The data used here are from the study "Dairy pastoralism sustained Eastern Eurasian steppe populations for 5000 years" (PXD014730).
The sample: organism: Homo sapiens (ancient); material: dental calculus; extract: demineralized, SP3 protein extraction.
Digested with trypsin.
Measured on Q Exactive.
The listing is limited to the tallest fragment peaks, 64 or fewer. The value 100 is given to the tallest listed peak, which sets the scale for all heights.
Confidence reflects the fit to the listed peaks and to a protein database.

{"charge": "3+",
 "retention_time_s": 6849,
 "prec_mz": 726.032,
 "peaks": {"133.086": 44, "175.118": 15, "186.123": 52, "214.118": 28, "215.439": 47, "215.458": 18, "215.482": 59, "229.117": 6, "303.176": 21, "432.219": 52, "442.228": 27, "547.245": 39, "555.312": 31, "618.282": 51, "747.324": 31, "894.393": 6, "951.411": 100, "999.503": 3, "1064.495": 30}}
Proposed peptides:
1. NVLDIISEDILGFEAN[+0.9840]EQR [0.98]
Calculated monoisotopic mass: 2175.0695 Da | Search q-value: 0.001 | Neutral mass: 2175.074 Da
Peak labels: 175.118: y1; 186.123: a2; 214.118: b2; 229.117: int LD; 303.176: y2; 432.219: y3; 442.228: b4; 547.245: y4; 555.312: b5; 618.282: y5; 747.324: y6; 894.393: y7; 951.411: y8; 999.503: b9; 1064.495: y9